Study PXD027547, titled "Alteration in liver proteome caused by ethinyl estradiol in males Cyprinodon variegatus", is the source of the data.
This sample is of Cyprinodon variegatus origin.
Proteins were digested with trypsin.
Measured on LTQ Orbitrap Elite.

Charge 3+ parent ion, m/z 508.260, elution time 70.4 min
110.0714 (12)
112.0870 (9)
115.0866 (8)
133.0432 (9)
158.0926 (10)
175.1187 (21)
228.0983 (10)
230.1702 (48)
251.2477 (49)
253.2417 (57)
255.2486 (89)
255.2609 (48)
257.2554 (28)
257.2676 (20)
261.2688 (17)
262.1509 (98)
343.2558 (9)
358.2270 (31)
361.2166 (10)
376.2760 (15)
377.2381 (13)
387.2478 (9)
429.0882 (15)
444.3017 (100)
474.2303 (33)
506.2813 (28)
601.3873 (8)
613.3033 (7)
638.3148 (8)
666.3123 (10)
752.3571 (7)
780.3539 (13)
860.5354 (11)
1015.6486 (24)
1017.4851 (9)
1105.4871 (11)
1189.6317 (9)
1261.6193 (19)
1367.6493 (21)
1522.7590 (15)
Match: [+229.1629]-FEC[+57.0215]NLRPDSR (very high)
Molecular formula: C61[13C]4H104N19[15N]O20S
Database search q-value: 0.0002
Organism: Cyprinodon variegatus
Neutral mass: 1521.758 Da
Identified fragments:
175.12  y1 +R
262.15  y2 +S
474.23  y4 +PD
1017.49  y8
377.24  b1 +[+229.1629]-F
506.28  b2 +E
666.31  b3 +C[+57.0215]
780.35  b4 +N
1261.62  b8
158.09  y1-NH3
613.30  y5-NH3
638.31  a3
752.36  a4
1522.76  p
112.09  imm. R-NH3
133.04  imm. C(cam)
230.17  intact tag